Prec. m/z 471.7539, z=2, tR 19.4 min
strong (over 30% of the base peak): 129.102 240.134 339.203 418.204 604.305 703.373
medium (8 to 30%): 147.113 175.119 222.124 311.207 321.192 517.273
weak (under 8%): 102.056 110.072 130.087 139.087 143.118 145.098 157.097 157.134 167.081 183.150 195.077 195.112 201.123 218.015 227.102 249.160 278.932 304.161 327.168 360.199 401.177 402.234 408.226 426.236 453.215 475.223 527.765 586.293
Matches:
* (pyro)-QKVSVNER [very strong, 99%]
Modified residues: cyclisation to pyroglutamate on the N-terminus | Formula: C39H67N13O14 | Mass error: +0.2 ppm | Matched intensity: 66% | Taxon: Homo sapiens | Stretches of unproven order: Q1-K2
Matched peaks: 102.056 [immonium E]; 175.119 [y1]; 222.124 [b2-H2O]; 240.134 [b2]; 304.161 [y2]; 311.207 [a3]; 321.192 [b3-H2O]; 339.203 [b3]; 401.177 [y3-NH3]; 408.226 [b4-H2O]; 418.204 [y3]; 426.236 [b4]; 517.273 [y4]; 586.293 [y5-H2O]; 604.305 [y5]; 703.373 [y6]

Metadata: Organism(s): Homo sapiens. Proteins were digested with trypsin. Run on Q Exactive.